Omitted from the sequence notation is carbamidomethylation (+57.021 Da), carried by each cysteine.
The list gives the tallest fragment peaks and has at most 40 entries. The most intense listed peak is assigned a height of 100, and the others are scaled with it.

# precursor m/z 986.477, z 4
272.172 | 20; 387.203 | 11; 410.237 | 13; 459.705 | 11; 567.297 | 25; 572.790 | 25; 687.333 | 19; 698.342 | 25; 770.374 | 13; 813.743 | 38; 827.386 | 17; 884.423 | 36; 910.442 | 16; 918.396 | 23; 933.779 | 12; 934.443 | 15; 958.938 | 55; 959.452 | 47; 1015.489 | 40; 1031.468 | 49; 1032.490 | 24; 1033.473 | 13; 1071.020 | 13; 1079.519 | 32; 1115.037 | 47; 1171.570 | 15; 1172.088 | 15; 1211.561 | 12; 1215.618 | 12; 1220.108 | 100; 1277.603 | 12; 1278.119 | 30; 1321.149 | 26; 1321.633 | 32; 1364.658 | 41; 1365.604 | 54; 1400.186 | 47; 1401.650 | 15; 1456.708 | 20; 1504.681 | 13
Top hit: IGSNSEVACLLASSDPLAQISEDKPYAELWMGTHPR
Reliability: 0.90
Calculated mass: 3941.8928 Da | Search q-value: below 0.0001 | Taxon: Cricetulus griseus | Precursor neutral mass: 3941.879 Da | Order taken from the database: I1-V7, A8-C9, S21-L29, G32-H34, P35-R36
Interpreted peaks:
272.172 | 20 [y2]; 387.203 | 11 [int CLL]; 410.237 | 13 [int PLAQ]; 459.705 | 11 [none]; 567.297 | 25 [y5]; 572.790 | 25 [none]; 687.333 | 19 [b7]; 698.342 | 25 [y6]; 770.374 | 13 [none]; 813.743 | 38 [y21 3+]; 827.386 | 17 [none]; 884.423 | 36 [y7]; 910.442 | 16 [none]; 918.396 | 23 [b9]; 933.779 | 12 [y25 3+]; 934.443 | 15 [none]; 958.938 | 55 [y16 2+]; 959.452 | 47 [none]; 1015.489 | 40 [y17 2+]; 1031.468 | 49 [b10]; 1032.490 | 24 [none]; 1033.473 | 13 [none]; 1071.020 | 13 [y18-NH3 2+]; 1079.519 | 32 [y18 2+]; 1115.037 | 47 [y19 2+]; 1171.570 | 15 [y20 2+]; 1172.088 | 15 [none]; 1211.561 | 12 [none]; 1215.618 | 12 [b12]; 1220.108 | 100 [y21 2+]; 1277.603 | 12 [y22 2+]; 1278.119 | 30 [none]; 1321.149 | 26 [y23 2+]; 1321.633 | 32 [none]; 1364.658 | 41 [y24 2+]; 1365.604 | 54 [none]; 1400.186 | 47 [y25 2+]; 1401.650 | 15 [none]; 1456.708 | 20 [y26 2+]; 1504.681 | 13 [b15]

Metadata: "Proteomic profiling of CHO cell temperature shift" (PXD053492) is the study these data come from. Organism: Cricetulus griseus. Experimental condition: strain: CHO-K1 (monoclonal antibody producing); material: cells; medium: SFM-II; treatment: temperature shift to 31 °C. The proteins had been digested by trypsin. Instrument and fragmentation method: Orbitrap Eclipse, HCD.